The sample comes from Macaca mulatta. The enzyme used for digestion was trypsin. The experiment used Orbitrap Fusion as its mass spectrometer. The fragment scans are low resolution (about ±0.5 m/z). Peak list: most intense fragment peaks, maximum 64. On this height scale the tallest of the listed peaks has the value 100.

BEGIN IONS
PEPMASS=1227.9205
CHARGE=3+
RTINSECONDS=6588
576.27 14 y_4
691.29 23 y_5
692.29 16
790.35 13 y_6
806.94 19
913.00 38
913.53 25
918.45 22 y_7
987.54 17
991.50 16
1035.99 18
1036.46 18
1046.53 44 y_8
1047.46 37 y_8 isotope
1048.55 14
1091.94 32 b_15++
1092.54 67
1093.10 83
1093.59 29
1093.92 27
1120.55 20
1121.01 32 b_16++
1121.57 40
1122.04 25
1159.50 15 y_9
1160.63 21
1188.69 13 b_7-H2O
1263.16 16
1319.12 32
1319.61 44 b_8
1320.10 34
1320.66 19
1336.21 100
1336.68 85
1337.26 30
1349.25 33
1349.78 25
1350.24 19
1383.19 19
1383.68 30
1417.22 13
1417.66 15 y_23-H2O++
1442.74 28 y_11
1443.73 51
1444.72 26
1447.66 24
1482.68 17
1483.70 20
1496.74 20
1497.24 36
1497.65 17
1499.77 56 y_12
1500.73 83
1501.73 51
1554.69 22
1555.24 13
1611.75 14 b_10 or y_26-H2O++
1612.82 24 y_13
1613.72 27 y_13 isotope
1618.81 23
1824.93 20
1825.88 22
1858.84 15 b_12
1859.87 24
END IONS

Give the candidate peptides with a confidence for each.
(tmtpro)-HFIQDTC(cam)LYEC(cam)SPNLGPWIQQVDQSWR, probability 99%

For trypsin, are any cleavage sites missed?
Zero missed sites.

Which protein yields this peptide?
Folate receptor alpha (FOLR1, F7BP60), residues 99 to 125.

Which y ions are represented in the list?
y4, y5, y6, y7, y8, y9, y11, y12 and y13.

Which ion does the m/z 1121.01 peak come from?
m/z 1121.01 is b_16++: the first 16 residues (HFIQDTCLYECSPNLG), charge 2+.